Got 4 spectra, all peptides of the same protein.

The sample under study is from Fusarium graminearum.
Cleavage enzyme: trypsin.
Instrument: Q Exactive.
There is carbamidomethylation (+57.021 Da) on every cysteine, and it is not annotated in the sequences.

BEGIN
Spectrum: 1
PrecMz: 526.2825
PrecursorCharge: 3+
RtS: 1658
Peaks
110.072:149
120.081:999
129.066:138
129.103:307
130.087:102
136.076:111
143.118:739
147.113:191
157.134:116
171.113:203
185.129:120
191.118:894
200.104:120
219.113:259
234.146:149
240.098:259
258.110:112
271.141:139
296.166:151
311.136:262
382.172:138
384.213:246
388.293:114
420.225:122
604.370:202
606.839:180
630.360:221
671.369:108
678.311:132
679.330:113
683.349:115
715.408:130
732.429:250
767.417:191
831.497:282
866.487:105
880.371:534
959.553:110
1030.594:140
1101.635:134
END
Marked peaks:
F immonium	120.081
y1-H2O	129.103
y1-NH3	130.087
y1	147.113
a2	191.118
internal-QA	200.104
b2	219.113
internal-EQ-H2O	240.098
internal-EQ	258.110
internal-QAA	271.141
y3	388.293
y5	604.370
y11-NH3++	606.839
y6-NH3	715.408
y6	732.429
y7	831.497
y8	959.553
y9	1030.594
y10	1101.635
Proposed peptide: AFEQAAQVQTDKLK
Assignment confidence: high

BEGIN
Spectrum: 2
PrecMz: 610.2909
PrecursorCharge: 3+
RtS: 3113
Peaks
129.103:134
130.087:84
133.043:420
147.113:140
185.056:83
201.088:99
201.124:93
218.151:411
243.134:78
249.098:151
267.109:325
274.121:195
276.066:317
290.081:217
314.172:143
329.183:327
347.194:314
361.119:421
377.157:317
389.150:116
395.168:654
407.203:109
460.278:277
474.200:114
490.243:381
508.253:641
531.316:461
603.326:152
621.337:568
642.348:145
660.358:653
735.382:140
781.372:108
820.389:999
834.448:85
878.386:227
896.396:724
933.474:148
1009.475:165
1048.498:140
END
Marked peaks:
y1-H2O	129.103
y1-NH3	130.087
C(cam) immonium	133.043
y1	147.113
internal-EA	201.088
y2-NH3	201.124
y2	218.151
internal-IE	243.134
b2-H2O	249.098
b2	267.109
internal-LC	274.121
internal-CD	276.066
internal-CE	290.081
internal-EAI	314.172
y3-H2O	329.183
y3	347.194
internal-CEA	361.119
b3-H2O	377.157
internal-LCD	389.150
b3	395.168
y4	460.278
internal-LCEA	474.200
b4-H2O	490.243
b4	508.253
y5	531.316
b5-H2O	603.326
b5	621.337
y6-H2O	642.348
y6	660.358
b6	781.372
y7	820.389
b7-H2O	878.386
b7	896.396
y8	933.474
b8	1009.475
y9	1048.498
Proposed peptide: EHQLLCDLCEAIEAK
Assignment confidence: high

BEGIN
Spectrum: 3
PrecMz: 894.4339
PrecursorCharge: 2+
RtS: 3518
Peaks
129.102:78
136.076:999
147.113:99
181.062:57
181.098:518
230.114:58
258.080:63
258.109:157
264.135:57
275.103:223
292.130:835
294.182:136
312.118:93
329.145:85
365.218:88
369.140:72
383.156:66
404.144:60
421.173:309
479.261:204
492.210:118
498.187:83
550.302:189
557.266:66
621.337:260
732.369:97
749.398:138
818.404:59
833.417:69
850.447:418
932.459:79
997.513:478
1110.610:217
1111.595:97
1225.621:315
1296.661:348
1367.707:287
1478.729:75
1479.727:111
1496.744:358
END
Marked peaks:
y1-H2O	129.102
Y immonium	136.076
y1	147.113
internal-TQ	230.114
internal-QE	258.109
a2	264.135
b2-NH3	275.103
b2	292.130
y2	294.182
internal-QEA	329.145
y3	365.218
b3-NH3	404.144
b3	421.173
y4	479.261
b4	492.210
y5	550.302
y6	621.337
y7-NH3	732.369
y7	749.398
y8-NH3	833.417
y8	850.447
y9	997.513
y11	1225.621
y12	1296.661
y13	1367.707
y14-H2O	1478.729
y14-NH3	1479.727
y14	1496.744
Proposed peptide: YQEAADLFTQAANAFK
Assignment confidence: high

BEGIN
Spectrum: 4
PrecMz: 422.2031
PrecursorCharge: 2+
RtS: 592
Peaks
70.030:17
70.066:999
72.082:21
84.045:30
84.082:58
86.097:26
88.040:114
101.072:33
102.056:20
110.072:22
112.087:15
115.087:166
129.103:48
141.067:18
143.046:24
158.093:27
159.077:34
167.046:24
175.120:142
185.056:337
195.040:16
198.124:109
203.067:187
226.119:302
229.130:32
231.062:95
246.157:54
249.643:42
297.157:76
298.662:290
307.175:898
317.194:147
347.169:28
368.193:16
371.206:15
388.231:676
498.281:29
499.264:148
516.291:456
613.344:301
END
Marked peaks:
P immonium	70.066
Q-NH3 immonium	84.045
a1	88.040
Q immonium	101.072
R-NH3 immonium	112.087
y1-NH3	158.093
y1	175.120
internal-PQ-CO	198.124
a2	203.067
internal-PQ	226.119
y2-NH3	229.130
b2	231.062
y2	246.157
internal-PQA	297.157
y6-NH3++	298.662
y6++	307.175
y3	317.194
internal-PQAA	368.193
y4-NH3	371.206
y4	388.231
y5-NH3	499.264
y5	516.291
y6	613.344
Proposed peptide: DDPQAAAR
Assignment confidence: high

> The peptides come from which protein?
Vesicular-fusion protein sec17 (FUG_LOCUS356266, A0A4U9F9Y6, Gibberella zeae).

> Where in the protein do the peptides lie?
YQEAADLFTQAANAFK (120-135), AFEQAAQVQTDKLK (146-159), DDPQAAAR (178-185), EHQLLCDLCEAIEAK (324-338).

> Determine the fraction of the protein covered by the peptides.
The sequence coverage is 53 of 379 residues, equal to 14%.